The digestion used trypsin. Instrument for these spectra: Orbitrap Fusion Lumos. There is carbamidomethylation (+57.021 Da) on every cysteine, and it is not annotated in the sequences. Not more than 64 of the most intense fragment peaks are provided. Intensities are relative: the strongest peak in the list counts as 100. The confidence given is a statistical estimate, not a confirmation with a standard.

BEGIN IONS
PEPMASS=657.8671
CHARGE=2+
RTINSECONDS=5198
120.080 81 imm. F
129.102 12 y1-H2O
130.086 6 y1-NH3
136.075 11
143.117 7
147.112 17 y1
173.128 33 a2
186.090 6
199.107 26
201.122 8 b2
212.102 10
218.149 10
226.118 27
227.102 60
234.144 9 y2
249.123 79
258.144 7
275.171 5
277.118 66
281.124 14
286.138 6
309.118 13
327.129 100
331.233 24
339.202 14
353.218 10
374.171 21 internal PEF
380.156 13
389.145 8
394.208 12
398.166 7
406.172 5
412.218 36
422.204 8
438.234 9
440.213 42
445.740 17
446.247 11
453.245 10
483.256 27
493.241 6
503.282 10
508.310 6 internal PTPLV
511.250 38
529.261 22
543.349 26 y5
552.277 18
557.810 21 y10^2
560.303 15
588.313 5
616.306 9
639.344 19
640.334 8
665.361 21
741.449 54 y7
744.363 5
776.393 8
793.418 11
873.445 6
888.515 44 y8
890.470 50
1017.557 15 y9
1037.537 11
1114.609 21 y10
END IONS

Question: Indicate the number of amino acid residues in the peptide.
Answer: It contains 12 residues.

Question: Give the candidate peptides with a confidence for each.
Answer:
1) TVPEFPTPLVSK, 0.99

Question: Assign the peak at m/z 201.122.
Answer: Identity of m/z 201.122: b2 - the first 2 residues (TV), charge 1+.